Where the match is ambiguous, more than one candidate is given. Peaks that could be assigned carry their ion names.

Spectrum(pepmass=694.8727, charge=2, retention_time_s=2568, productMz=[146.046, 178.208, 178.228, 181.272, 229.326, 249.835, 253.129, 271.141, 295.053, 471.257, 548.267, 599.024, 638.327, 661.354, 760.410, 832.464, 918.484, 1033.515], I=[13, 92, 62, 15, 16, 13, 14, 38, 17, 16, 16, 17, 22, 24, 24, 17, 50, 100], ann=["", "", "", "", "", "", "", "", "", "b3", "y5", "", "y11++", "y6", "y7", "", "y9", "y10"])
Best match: LK[GG]DSAVLDQSAK (confidence 99%)
Chemical formula: C58H101N17O22
Calculated monoisotopic mass: 1387.7307 Da
Share of listed intensity explained: 44%
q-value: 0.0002
Taxon: Homo sapiens
Observed mass: 1387.731 Da
Residues whose order the peaks leave open: S4-A5, D8-K12

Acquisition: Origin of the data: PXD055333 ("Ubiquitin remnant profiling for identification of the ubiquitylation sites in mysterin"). Sample species: Homo sapiens. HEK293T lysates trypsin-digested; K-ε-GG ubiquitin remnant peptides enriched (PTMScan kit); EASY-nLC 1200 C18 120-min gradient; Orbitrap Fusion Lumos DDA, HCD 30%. Experimental condition: strain: HEK293T; material: cells; genotype: mysterin RING finger mutant (H4014N) overexpression; extract: K-ε-GG ubiquitin remnant peptide enrichment. Peptides were generated by digestion with trypsin. Measured on Orbitrap Fusion Lumos (HCD).